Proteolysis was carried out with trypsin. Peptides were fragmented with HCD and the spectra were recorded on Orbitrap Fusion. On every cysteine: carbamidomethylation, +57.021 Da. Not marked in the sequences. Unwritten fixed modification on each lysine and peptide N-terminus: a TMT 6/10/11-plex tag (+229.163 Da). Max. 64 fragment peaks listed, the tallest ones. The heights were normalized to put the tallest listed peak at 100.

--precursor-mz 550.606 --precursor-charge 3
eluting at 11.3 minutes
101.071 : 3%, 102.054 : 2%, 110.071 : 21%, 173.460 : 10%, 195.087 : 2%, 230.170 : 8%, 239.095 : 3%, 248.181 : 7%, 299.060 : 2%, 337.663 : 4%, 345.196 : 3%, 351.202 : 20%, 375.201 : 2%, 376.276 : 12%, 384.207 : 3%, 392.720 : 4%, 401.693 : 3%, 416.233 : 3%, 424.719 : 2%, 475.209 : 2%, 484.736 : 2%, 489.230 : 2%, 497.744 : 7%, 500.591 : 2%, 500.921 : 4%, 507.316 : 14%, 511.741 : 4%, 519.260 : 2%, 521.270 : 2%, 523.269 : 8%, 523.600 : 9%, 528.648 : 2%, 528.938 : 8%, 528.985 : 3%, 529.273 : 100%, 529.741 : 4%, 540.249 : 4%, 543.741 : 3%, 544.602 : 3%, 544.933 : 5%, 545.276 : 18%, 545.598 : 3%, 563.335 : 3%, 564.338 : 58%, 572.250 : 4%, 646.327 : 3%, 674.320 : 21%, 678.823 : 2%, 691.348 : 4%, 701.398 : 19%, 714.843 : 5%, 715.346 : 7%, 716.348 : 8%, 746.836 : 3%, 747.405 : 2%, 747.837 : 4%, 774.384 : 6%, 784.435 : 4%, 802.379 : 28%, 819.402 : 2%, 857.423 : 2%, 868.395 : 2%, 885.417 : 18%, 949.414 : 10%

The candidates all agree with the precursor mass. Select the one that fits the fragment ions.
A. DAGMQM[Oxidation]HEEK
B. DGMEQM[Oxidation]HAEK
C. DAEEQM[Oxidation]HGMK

C = DAEEQM[Oxidation]HGMK.

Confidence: 99%
Assignments:
- 376.276: y1
- 507.316: y2
- 564.338: y3
- 701.398: y4
- 351.202: y4²⁺
- 424.719: y5²⁺
- 345.196: b1
- 416.233: b2
- 545.276: b3
- 674.320: b4
- 802.379: b5
- 949.414: b6
- 543.741: b7²⁺
- 572.250: b8²⁺
- 784.435: y5-CH4SO
- 392.720: y5-CH4SO²⁺
- 885.417: b6-CH4SO
- 646.327: a4
- 774.384: a5
- 529.273: p-CH4SO³⁺
- 544.602: p-H2O³⁺
- 544.933: p-NH3³⁺
- 195.087: internal HG
- 101.071: Imm-Q
- 102.054: Imm-E
- 110.071: Imm-H
- 230.170: tag ion